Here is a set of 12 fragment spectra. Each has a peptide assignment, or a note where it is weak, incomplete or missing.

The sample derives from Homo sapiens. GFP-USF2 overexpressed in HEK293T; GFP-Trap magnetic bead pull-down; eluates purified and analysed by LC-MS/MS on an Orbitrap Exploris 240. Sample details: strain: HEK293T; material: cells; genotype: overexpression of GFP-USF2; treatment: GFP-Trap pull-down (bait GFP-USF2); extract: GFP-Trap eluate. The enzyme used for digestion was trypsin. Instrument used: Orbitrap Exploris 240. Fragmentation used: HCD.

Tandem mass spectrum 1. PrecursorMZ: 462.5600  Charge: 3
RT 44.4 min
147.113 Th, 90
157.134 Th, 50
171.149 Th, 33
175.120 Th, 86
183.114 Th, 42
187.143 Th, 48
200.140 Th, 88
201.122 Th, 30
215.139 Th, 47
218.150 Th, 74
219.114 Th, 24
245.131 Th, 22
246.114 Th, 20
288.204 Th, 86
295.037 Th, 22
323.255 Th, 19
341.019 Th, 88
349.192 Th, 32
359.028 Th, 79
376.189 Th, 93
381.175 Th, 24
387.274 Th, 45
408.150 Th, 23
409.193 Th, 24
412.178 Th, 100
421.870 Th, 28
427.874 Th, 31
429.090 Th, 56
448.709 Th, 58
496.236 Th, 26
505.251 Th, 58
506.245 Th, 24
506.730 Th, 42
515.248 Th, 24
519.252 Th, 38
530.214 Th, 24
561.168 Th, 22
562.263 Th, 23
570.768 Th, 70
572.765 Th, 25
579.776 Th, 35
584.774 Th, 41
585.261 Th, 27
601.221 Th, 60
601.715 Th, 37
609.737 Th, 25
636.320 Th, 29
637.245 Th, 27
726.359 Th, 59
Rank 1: NLEISIDTLMAK + a calcium ion in place of two protons (+37.947 Da) (site open)
Certainty: 90%
Precursor neutral mass: 1384.658 Da
Ion assignments:
147.113,y1
200.140,a2
201.122,y2-NH3
218.150,y2
349.192,y3
506.245,y9-H2O^2
515.248,y9^2
570.768,y10-H2O^2
579.776,y10^2
636.320,y11^2

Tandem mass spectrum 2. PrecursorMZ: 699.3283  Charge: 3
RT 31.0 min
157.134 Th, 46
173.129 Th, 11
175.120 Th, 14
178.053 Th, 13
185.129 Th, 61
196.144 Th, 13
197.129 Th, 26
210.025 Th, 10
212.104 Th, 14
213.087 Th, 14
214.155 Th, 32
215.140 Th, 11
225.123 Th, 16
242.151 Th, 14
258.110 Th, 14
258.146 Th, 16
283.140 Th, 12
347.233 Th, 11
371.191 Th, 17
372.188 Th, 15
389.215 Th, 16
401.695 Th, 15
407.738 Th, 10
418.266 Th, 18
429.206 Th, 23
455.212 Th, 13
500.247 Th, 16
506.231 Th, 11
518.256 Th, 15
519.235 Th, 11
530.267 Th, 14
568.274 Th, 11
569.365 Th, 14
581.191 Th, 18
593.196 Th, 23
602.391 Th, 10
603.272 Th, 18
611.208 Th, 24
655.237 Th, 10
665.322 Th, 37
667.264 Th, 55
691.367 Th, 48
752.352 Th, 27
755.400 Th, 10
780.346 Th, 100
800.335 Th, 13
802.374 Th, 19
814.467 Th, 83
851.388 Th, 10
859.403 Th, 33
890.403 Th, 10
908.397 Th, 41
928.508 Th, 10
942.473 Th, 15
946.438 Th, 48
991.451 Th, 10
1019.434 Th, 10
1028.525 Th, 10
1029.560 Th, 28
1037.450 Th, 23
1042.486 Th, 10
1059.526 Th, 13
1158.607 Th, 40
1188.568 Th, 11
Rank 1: LAASGEGGLQELSGHFENQK plus an aluminium ion in place of three protons (+23.958 Da), site not determined
Certainty: 90%
Precursor neutral mass: 2094.963 Da
Ion assignments:
157.134,a2
185.129,b2
214.155,internal-LQ-CO
242.151,internal-LQ
258.110,internal-QE
258.146,y2-NH3
371.191,internal-LQE
372.188,y3-NH3
389.215,y3
401.695,y6^2
500.247,y4-H2O
518.256,y4
530.267,y9^2
665.322,y5
667.264,b8
752.352,a9
780.346,b9
802.374,y6
859.403,y7
890.403,b10-H2O
908.397,b10
946.438,y8
1019.434,b11-H2O
1037.450,b11
1042.486,y9-NH3
1059.526,y9
1188.568,y10

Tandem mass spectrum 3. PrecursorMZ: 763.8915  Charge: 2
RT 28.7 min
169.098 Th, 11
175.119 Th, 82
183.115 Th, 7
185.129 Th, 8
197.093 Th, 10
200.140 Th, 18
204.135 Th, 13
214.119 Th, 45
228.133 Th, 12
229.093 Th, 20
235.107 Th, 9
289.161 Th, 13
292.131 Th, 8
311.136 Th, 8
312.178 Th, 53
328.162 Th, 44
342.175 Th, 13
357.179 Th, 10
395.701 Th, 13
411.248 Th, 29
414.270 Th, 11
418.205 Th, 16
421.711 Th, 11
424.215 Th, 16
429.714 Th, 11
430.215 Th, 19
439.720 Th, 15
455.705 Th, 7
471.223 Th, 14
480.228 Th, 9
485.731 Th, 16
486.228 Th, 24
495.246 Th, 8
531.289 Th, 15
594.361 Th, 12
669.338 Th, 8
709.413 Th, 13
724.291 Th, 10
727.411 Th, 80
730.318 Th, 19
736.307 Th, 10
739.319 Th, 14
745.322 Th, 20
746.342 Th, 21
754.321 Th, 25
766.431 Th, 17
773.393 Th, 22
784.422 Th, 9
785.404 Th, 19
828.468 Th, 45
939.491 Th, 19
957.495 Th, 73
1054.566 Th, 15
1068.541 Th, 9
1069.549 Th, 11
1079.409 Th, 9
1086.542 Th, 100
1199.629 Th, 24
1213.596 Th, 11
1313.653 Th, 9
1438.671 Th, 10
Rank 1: VNNLEETPVIENR
Certainty: 99%
Formula: C64H107N19O24 | Precursor error: -3.4 ppm | Bonds covered: 10 of 12 | Precursor neutral mass: 1525.768 Da
Ion assignments:
175.119,y1
197.093,b2-NH3
200.140,internal-NL-CO
214.119,b2
228.133,internal-NL
229.093,internal-NN
289.161,y2
311.136,b3-NH3
328.162,b3
342.175,internal-NNL
357.179,internal-NLE
418.205,y3
424.215,b4-NH3
471.223,internal-NNLE
531.289,y4
727.411,y6
828.468,y7
939.491,y8-H2O
957.495,y8
1068.541,y9-H2O
1069.549,y9-H2O iso1
1086.542,y9
1199.629,y10

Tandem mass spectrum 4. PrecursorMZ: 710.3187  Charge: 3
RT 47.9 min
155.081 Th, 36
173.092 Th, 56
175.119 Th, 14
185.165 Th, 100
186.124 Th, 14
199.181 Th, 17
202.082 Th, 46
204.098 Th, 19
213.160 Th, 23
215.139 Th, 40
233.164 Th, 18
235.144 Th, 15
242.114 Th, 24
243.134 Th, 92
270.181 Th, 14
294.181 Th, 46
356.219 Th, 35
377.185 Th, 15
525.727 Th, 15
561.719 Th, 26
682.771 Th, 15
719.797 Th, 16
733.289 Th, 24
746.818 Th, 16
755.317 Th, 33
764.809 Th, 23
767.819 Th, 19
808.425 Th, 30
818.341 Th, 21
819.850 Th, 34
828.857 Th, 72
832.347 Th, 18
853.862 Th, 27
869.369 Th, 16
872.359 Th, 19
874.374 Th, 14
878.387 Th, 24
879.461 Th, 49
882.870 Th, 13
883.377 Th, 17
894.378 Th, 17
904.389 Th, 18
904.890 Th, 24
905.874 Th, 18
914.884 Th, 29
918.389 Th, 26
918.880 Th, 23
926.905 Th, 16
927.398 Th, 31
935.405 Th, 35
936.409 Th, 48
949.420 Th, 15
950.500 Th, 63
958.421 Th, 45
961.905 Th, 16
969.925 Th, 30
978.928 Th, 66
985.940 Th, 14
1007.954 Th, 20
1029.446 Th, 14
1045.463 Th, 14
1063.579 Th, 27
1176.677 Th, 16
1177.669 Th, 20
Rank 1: ATSNVFAMFDQSQIQEFK and a potassium ion in place of a proton (+37.956 Da), position not fixed by the fragments
Certainty: 90%
Precursor neutral mass: 2127.934 Da
Ion assignments:
155.081,b2-H2O
173.092,b2
242.114,b3-H2O
294.181,y2
719.797,y11^2
746.818,y12-NH3^2
755.317,y12^2
819.850,y13-H2O^2
828.857,y13^2
869.369,y14-H2O^2
878.387,y14^2
879.461,y7
926.905,y15-NH3^2
935.405,y15^2
969.925,y16-H2O^2
978.928,y16^2
1029.446,y17^2

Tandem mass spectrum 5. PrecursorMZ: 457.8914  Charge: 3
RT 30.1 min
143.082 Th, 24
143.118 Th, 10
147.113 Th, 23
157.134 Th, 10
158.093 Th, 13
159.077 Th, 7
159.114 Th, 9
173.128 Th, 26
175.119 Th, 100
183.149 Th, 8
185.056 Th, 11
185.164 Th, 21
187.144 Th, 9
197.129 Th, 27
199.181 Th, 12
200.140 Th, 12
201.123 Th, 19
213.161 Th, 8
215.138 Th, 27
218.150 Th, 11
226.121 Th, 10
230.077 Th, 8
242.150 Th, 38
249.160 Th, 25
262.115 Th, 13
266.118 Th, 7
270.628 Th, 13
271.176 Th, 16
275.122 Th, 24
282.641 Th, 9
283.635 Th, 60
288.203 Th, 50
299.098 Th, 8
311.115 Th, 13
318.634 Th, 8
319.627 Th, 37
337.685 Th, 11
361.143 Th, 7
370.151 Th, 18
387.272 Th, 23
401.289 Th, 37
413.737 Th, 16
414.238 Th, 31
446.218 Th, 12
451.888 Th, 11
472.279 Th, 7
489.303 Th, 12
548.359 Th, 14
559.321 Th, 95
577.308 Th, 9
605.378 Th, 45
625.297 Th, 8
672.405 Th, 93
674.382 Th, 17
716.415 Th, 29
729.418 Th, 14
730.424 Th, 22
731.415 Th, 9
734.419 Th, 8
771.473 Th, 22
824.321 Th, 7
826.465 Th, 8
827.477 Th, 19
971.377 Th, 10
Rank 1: NIRDDEGFIIR with an aluminium ion in place of three protons (+23.958 Da); the site is not settled
Certainty: 90%
Precursor neutral mass: 1370.652 Da
Ion assignments:
158.093,y1-NH3
175.119,y1
200.140,a2
262.115,b4^2
271.176,y2-NH3
288.203,y2
311.115,b5-NH3^2
319.627,b5^2
401.289,y3
451.888,precursor-H2O^3
548.359,y4
605.378,y5
716.415,y6-H2O
734.419,y6
824.321,b7
971.377,b8

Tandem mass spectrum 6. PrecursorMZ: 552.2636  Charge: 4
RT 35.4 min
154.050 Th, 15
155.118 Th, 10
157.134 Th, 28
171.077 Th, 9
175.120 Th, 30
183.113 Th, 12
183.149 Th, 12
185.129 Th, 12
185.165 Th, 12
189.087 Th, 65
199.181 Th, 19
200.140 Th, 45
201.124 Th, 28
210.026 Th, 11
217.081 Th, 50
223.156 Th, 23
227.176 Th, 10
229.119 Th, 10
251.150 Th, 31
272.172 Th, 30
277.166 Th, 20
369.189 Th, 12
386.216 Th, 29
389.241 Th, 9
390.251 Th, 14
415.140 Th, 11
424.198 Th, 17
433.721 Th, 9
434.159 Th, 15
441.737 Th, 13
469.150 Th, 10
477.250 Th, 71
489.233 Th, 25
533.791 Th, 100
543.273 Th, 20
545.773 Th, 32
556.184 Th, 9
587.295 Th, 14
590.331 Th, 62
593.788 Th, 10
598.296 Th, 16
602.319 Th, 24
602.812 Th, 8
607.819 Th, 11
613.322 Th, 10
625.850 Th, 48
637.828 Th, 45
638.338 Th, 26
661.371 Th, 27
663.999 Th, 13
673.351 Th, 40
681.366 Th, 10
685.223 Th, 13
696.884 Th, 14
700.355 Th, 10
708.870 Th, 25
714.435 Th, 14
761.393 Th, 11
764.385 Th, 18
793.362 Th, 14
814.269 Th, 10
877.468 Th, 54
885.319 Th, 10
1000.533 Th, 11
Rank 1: SESEVEEAAAIIAQRPDNPR plus an aluminium ion in place of three protons (+23.958 Da), site not determined
Certainty: 90%
Precursor neutral mass: 2205.025 Da
Ion assignments:
157.134,internal-AI-CO
175.120,y1
185.129,internal-AI
189.087,a2
199.181,internal-II-CO
201.124,internal-EV-CO
217.081,b2
227.176,internal-II
229.119,internal-EV
272.172,y2
369.189,y3-NH3
386.216,y3
415.140,b4-H2O
441.737,y7^2
469.150,internal-SEVE(al)
477.250,y8^2
533.791,y9^2
590.331,y10^2
598.296,y5
625.850,y11^2
661.371,y12^2
663.999,y18^3
685.223,b6
696.884,y13^2
814.269,b7
885.319,b8

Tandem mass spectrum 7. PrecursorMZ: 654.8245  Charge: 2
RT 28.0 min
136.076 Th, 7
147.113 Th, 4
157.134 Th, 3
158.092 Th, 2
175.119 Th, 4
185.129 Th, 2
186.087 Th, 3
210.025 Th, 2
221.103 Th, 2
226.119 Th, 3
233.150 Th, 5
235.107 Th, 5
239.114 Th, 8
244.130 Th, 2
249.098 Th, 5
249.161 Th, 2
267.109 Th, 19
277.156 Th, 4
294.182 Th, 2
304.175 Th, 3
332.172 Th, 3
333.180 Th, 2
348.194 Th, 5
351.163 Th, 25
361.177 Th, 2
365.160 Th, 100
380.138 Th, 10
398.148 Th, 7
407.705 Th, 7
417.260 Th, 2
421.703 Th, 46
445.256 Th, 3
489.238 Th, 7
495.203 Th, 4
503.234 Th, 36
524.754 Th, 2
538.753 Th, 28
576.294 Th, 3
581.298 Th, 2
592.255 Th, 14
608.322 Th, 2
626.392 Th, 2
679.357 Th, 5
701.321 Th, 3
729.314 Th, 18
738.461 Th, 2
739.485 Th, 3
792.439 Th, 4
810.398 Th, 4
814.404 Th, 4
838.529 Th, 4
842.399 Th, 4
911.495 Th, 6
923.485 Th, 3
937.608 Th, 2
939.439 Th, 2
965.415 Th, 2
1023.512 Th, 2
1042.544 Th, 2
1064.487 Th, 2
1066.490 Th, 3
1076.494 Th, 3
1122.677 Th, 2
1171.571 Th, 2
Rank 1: HEMPPHIYAIT
Certainty: 99%
Formula: C60H89N15O16S | Precursor error: +0.9 ppm | Bonds covered: 8 of 10 | Precursor neutral mass: 1307.634 Da
Ion assignments:
136.076,imm(Y)
157.134,internal-AI-CO
185.129,internal-AI
233.150,y2
235.107,internal-YA
239.114,a2
249.098,b2-H2O
249.161,internal-IY-CO
267.109,b2
277.156,internal-IY
332.172,internal-PPH
348.194,internal-IYA
365.160,b6^2
380.138,b3-H2O
398.148,b3
421.703,b7^2
445.256,internal-PPHI
495.203,b4
503.234,b8^2
538.753,b9^2
592.255,b5
608.322,internal-PPHIY
679.357,internal-PPHIYA
701.321,a6
729.314,b6
814.404,a7
842.399,b7
911.495,y8
1042.544,y9
1076.494,b9

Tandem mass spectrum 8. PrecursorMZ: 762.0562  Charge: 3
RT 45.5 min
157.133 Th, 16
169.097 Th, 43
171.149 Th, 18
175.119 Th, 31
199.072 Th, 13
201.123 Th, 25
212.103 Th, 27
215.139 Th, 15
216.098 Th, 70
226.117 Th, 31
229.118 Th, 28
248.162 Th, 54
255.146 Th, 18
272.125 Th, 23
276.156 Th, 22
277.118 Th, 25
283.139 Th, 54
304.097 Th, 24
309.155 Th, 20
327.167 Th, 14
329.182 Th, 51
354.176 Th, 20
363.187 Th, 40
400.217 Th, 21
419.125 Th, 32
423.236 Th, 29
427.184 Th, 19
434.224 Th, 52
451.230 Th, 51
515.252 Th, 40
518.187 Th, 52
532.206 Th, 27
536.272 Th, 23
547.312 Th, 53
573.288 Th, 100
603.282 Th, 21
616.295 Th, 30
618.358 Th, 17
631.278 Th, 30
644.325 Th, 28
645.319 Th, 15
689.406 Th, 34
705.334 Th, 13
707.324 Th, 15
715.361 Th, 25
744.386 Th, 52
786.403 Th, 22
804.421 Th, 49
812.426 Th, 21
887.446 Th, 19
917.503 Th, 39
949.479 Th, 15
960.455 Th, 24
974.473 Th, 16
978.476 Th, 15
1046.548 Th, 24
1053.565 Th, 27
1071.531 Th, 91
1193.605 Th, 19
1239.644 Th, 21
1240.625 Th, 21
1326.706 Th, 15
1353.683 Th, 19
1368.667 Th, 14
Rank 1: SVPHGNDIASLFELDATTLQR
Certainty: 90%
Formula: C99H158N28O34 | Precursor error: -1.2 ppm | Bonds covered: 9 of 20 | Precursor neutral mass: 2283.147 Da
Ion assignments:
169.097,b2-H2O
175.119,y1
618.358,y5
689.406,y6
707.324,b7
786.403,y7-H2O
804.421,y7
917.503,y8
960.455,b10-H2O
978.476,b10
1046.548,y9
1193.605,y10

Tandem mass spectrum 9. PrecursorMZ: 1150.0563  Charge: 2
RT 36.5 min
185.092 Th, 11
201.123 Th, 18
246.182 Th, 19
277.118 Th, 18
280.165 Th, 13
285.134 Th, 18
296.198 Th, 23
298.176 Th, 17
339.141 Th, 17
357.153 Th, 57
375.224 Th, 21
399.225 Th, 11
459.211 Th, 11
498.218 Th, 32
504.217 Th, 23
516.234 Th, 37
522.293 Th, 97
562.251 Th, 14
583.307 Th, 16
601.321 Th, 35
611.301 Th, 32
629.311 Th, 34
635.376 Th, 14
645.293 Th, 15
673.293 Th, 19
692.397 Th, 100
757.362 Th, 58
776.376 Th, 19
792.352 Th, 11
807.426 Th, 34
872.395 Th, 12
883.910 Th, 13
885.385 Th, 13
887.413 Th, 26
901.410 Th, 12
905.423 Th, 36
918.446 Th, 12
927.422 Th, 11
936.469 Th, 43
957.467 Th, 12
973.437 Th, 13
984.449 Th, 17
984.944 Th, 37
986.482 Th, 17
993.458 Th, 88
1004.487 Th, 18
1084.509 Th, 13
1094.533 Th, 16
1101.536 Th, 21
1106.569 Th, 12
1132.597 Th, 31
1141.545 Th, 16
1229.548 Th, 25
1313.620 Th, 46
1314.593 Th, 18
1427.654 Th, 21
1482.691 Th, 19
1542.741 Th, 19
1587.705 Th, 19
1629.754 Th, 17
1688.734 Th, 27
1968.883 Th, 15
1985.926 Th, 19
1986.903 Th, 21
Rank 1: LSIPSLTC(cam)NPDKTDGPVFHSN
Certainty: 99%
Formula: C99H155N27O34S | Precursor error: +1.3 ppm | Bonds covered: 13 of 20 | Precursor neutral mass: 2298.098 Da
Ion assignments:
201.123,b2
280.165,internal-SIP-H2O
296.198,b3-H2O
298.176,internal-SIP
339.141,y3-H2O
357.153,y3
399.225,internal-PSLT
504.217,y4
673.293,internal-PSLTC(cam)N
757.362,y7
872.395,y8
901.410,y16^2
973.437,y9
984.449,y18-H2O^2
984.944,y18-NH3^2
986.482,b9
993.458,y18^2
1084.509,y10-NH3
1101.536,y10
1141.545,precursor-NH3^2
1313.620,y12
1427.654,y13
1542.741,b14
1587.705,y14
1688.734,y15
1968.883,y18-NH3
1985.926,y18

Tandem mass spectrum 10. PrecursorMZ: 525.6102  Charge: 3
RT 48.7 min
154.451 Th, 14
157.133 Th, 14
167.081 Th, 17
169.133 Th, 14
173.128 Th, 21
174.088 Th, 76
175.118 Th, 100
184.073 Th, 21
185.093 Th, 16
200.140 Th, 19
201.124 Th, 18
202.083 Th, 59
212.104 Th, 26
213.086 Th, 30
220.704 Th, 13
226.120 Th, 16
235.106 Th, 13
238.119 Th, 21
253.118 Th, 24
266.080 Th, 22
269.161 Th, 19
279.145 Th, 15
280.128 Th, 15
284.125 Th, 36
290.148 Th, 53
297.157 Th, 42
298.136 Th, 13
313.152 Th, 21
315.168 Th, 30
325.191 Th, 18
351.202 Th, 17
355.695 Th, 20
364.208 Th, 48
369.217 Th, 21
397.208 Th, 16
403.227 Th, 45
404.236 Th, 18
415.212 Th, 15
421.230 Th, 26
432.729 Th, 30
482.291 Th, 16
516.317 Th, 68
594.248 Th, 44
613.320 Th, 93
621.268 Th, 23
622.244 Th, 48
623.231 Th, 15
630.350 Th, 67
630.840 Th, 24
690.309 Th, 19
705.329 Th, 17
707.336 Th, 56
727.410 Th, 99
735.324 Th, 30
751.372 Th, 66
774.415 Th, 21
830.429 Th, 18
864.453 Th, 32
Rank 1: NSLPDALLPNLLDR + an aluminium ion in place of three protons (+23.958 Da) (site open)
Certainty: 90%
Precursor neutral mass: 1573.809 Da
Ion assignments:
173.128,internal-SL-CO
174.088,a2
175.118,y1
184.073,b2-H2O
201.124,internal-SL
202.083,b2
212.104,internal-PN
290.148,y2
297.157,b3-H2O
298.136,b3-NH3
315.168,b3
355.695,y6-NH3^2
364.208,y6^2
403.227,y3
516.317,y4
594.248,a6
613.320,y5-NH3
622.244,b6
630.350,y5
630.840,y11^2
727.410,y6
735.324,b7

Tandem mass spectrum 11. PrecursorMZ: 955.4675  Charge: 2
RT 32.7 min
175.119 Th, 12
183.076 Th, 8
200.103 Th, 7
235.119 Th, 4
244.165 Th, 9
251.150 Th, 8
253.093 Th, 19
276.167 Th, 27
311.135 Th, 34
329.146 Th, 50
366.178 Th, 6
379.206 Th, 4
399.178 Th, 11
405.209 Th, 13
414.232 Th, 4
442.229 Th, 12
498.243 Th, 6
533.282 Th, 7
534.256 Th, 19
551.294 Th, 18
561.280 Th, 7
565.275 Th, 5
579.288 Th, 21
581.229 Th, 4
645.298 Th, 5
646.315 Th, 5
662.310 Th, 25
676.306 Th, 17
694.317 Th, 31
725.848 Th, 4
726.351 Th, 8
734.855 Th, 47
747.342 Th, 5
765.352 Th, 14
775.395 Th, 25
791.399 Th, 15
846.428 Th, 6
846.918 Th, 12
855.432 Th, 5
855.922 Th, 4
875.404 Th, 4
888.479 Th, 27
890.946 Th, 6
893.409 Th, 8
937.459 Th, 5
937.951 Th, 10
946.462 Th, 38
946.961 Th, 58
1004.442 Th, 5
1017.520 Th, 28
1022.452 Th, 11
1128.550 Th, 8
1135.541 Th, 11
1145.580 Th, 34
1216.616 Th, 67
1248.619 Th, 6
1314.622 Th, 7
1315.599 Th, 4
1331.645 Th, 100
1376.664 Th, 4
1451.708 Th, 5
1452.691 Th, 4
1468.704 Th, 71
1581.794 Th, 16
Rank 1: EAQLHDAQELLQEETR
Certainty: 99%
Formula: C79H128N24O31 | Precursor error: +1.4 ppm | Bonds covered: 15 of 15 | Precursor neutral mass: 1908.920 Da
Ion assignments:
175.119,y1
183.076,b2-H2O
200.103,internal-AQ
251.150,internal-LH
253.093,internal-HD
276.167,y2
311.135,b3-H2O
329.146,b3
366.178,internal-LHD
379.206,internal-QLH
405.209,y3
414.232,a4
442.229,b4
534.256,y4
551.294,a5
561.280,b5-H2O
579.288,b5
662.310,y5
676.306,b6-H2O
694.317,b6
725.848,y12-H2O^2
734.855,y12^2
747.342,b7-H2O
765.352,b7
775.395,y6
791.399,y13^2
846.428,y14-H2O^2
846.918,y14-NH3^2
855.432,y14^2
875.404,b8-H2O
888.479,y7
890.946,y15^2
893.409,b8
946.462,precursor-H2O^2
946.961,precursor-NH3^2
1004.442,b9-H2O
1017.520,y8
1022.452,b9
1128.550,y9-NH3
1135.541,b10
1145.580,y9
1216.616,y10
1248.619,b11
1314.622,y11-NH3
1331.645,y11
1468.704,y12
1581.794,y13

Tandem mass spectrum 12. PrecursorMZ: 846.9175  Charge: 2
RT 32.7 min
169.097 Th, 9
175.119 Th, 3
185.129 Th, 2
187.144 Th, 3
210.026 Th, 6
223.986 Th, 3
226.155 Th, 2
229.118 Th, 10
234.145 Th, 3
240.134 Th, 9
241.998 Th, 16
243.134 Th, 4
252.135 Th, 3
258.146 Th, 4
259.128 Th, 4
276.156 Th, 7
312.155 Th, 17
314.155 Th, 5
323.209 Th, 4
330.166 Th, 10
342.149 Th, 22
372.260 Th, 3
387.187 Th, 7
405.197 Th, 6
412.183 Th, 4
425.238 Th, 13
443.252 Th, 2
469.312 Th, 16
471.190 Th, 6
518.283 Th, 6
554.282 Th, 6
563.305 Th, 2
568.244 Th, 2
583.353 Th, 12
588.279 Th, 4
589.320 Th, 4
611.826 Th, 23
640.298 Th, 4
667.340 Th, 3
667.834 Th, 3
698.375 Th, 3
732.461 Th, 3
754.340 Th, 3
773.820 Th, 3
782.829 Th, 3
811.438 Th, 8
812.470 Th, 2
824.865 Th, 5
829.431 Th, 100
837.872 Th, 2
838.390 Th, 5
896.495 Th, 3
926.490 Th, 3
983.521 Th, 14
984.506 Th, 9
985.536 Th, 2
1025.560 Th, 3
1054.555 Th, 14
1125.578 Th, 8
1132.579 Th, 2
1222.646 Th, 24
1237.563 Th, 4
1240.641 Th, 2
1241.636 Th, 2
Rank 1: C(pyrocam)VVEPAAGDLDNPPKK
Certainty: 70%
Other candidates: something unlisted (30%)
Precursor neutral mass: 1691.820 Da
Ion assignments:
240.134,internal-PAA
314.155,a3
323.209,internal-PPK
342.149,b3
372.260,y3
412.183,internal-PAAGD
425.238,internal-VVEP
469.312,y4
471.190,b4
563.305,y11^2
568.244,b5
583.353,y5
611.826,y12^2
667.340,y13-H2O^2
667.834,y13-NH3^2
698.375,y6
838.390,precursor-NH3^2
926.490,y8
983.521,y9
1054.555,y10
1125.578,y11
1222.646,y12